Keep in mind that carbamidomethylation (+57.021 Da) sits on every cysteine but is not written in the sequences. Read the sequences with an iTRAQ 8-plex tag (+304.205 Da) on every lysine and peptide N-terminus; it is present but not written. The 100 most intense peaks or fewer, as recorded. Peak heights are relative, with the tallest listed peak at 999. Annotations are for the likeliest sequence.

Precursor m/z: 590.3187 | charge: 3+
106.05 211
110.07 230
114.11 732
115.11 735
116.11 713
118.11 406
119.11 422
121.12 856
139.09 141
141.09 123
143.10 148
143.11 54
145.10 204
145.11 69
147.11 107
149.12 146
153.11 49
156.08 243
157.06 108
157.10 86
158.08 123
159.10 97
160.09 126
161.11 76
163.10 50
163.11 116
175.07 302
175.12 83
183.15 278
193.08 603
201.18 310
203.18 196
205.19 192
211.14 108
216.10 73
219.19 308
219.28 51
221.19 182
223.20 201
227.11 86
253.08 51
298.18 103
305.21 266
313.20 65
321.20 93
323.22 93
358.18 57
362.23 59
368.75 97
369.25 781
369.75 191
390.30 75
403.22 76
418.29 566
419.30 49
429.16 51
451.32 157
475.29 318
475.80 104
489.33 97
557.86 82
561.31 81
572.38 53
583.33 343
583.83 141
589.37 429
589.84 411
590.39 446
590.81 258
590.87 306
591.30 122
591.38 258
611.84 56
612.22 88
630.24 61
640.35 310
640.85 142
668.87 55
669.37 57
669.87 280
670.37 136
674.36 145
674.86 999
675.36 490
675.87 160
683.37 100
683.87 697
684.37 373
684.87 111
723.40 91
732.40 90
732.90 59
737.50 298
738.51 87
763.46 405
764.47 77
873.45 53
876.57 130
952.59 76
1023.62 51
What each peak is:
106.05,y1 +S
193.08,y2 +S
403.22,y4 +PI
737.50,b1 +K
369.25,b1^2
475.29,b3^2 +PD
583.33,b5^2 +TD
611.84,b6^2 +G
640.35,b7^2 +G
683.87,b8^2 +S
732.40,b9^2 +P
175.07,y2-H2O
674.86,b8-H2O^2
723.40,b9-H2O^2
298.18,internal SPI
305.21,tag ion
114.11,tag reporter
115.11,tag reporter
116.11,tag reporter
118.11,tag reporter
119.11,tag reporter
121.12,tag reporter
369.75,b1^2 iso1
475.80,b3^2 iso1
583.83,b5^2 iso1
640.85,b7^2 iso1
675.36,b8-H2O^2 iso1
675.87,b8-H2O^2 iso2
684.37,b8^2 iso1
684.87,b8^2 iso2
732.90,b9^2 iso1
738.51,b1 iso1
Likeliest peptide: KPDTDGGSPISS
Reliability: 99%
Chemical formula: C61[13C]14H125N19[15N]2O27; Calculated mass: 1767.9464 Da; Mass error: -6.9 ppm; Matched intensity: 53%; Source protein: Projectin (C7M84_009914, A0A423T5F8); Protein positions: 1648-1659; Specificity: one end was not made by the enzyme; Residues whose order the peaks leave open: P2-D3, T4-D5

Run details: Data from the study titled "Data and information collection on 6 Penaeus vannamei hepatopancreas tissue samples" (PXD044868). organism=Penaeus vannamei. Sample conditions: material: hepatopancreas; treatment: white spot syndrome virus infection; time: 12 h post infection. The digesting enzyme was trypsin. The mass spectrometer used for acquisition was Q Exactive HF.